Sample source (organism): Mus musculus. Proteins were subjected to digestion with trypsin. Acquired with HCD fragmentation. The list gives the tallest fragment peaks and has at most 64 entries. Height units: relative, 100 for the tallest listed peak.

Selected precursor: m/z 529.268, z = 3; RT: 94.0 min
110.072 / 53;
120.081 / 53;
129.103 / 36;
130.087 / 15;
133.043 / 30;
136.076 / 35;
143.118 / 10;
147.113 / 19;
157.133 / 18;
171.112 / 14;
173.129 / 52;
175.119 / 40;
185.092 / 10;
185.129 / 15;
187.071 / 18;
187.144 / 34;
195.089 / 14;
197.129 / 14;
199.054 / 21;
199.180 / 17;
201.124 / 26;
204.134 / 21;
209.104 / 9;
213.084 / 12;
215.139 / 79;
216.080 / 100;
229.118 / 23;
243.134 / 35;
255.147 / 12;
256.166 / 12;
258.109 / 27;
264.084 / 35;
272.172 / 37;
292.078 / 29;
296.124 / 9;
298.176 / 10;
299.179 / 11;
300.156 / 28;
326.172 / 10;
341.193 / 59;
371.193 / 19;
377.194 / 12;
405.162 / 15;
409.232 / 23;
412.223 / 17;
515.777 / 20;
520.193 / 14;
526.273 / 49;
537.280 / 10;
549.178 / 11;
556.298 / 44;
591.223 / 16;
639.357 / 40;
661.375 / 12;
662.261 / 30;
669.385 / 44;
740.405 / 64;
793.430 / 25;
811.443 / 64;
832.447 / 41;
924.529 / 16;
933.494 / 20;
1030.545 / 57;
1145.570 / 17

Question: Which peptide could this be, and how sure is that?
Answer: C(cam)MLDAALATLNAHGK
Confidence: 0.99

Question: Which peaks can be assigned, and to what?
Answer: 110.072 is imm H | 129.103 is y1-H2O | 130.087 is y1-NH3 | 133.043 is a1 | 147.113 is y1 | 204.134 is y2 | 256.166 is internal AAL | 258.109 is internal DAA | 264.084 is a2 | 292.078 is b2 | 300.156 is internal LDA | 341.193 is y3 | 371.193 is internal LDAA | 405.162 is b3 | 520.193 is b4 | 526.273 is y5 | 591.223 is b5 | 639.357 is y6 | 662.261 is b6 | 740.405 is y7 | 793.430 is y8-H2O | 811.443 is y8 | 924.529 is y9

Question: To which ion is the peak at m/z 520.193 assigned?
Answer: Ion: b4. m/z: 520.193. Corresponds to the first 4 residues (CMLD), charge 1+.

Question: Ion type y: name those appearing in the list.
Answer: y1, y2, y3, y5, y6, y7, y8 and y9.

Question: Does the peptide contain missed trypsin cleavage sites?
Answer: It has none.